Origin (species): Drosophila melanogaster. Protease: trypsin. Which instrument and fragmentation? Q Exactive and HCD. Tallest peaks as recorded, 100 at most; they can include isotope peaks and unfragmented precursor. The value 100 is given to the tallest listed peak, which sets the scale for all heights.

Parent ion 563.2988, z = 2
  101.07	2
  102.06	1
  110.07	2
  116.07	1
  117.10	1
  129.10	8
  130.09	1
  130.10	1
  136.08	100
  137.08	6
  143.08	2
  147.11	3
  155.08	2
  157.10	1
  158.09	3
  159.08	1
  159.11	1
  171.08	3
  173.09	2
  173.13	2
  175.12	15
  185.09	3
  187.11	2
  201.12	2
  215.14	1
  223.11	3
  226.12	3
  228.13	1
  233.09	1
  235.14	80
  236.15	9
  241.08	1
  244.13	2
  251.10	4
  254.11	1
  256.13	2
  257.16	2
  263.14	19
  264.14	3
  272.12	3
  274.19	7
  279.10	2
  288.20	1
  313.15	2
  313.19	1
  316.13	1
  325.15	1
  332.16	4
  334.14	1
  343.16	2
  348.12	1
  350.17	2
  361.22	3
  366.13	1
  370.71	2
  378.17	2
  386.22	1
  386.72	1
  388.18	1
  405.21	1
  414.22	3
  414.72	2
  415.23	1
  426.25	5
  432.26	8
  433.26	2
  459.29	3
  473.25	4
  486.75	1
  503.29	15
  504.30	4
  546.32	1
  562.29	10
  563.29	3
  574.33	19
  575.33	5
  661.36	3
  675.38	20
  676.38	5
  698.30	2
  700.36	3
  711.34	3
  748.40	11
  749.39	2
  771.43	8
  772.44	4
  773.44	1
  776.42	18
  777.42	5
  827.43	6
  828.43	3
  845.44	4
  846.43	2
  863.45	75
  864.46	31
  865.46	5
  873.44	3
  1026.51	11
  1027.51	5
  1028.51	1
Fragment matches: y1 +R 175.12; y2 +V 274.19; y3 +S 361.22; y4 +A 432.26; y5 +A 503.29; y6 +A 574.33; y7 +T 675.38; y8 +T 776.42; y9 +S 863.45; y10 +Y 1026.51; b2 +VY 263.14; b3 +S 350.17; y1-NH3 158.09; y2-NH3 257.16; y9-H2O 845.44; y9-NH3 846.43; b3-H2O 332.16; a2 235.14; int(AA) 143.08; int(TA-H2O) 155.08; int(AS) 159.08; int(SV-CO) 159.11; int(TA) 173.09; int(SV) 187.11; int(YS-CO) 223.11; int(TAA-H2O) 226.12; int(YS-H2O) 233.09; int(TAA) 244.13; int(YS) 251.10; imm Y 136.08; imm Y M+1 137.08; a2 M+1 236.15; b2 M+1 264.14; y4 M+1 433.26; y5 M+1 504.30; y6 M+1 575.33; y7 M+1 676.38; y8 M+1 777.42; y9 M+1 864.46; y9 M+2 865.46; y10 M+1 1027.51; y10 M+2 1028.51
Proposed peptide: VYSTTAAASVR, probability 99%
Molecular formula: C48H80N14O17
Theoretical neutral mass: 1124.5826 Da
Mass error: +0.4 ppm
Backbone bonds with an ion: 10 of 10
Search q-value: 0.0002
Species: Drosophila melanogaster
Measured neutral mass: 1124.583 Da
Cleavage: one end was not made by the enzyme